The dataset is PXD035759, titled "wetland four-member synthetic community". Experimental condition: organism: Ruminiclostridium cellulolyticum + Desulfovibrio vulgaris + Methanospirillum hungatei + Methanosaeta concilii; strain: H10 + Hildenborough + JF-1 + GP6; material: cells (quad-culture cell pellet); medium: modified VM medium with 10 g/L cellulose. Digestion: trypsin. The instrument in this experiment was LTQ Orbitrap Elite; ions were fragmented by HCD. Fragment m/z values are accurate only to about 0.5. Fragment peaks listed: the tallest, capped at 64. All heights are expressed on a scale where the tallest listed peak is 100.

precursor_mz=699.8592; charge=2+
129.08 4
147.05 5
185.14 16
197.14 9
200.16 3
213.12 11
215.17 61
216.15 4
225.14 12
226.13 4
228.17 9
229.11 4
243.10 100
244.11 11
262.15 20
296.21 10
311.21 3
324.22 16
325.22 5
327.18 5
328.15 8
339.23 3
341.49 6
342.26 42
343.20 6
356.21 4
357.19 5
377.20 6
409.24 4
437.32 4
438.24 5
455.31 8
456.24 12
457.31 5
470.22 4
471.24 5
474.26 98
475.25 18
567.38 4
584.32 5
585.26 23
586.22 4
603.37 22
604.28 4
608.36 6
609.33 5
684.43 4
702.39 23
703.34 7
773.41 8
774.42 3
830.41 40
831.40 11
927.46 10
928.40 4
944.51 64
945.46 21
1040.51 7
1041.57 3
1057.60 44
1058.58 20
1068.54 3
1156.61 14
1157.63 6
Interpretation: ELVINGAVEPDDK
How sure: very high, 99%
Mods: none
Elemental formula: C60H99N15O23
Precursor error: +0.0 ppm
Intensity explained: 81%
Taxon: Ruminiclostridium cellulolyticum
Observed mass: 1397.704 Da
Ions assigned: {"147.05": "y1", "262.15": "y2", "377.20": "y3", "474.26": "y4", "603.37": "y5", "702.39": "y6", "773.41": "y7", "830.41": "y8", "944.51": "y9", "1057.60": "y10", "1156.61": "y11", "243.10": "b2", "342.26": "b3", "455.31": "b4", "129.08": "y1-H2O", "456.24": "y4-H2O", "585.26": "y5-H2O", "684.43": "y6-H2O", "927.46": "y9-NH3", "1040.51": "y10-NH3", "225.14": "b2-H2O", "324.22": "b3-H2O", "437.32": "b4-H2O", "608.36": "b6-H2O", "215.17": "a2", "475.25": "y4 iso1", "604.28": "y5 iso1", "703.34": "y6 iso1", "774.42": "y7 iso1", "831.40": "y8 iso1", "928.40": "y9-NH3 iso1", "945.46": "y9 iso1", "1041.57": "y10-NH3 iso1", "1058.58": "y10 iso1", "1157.63": "y11 iso1"}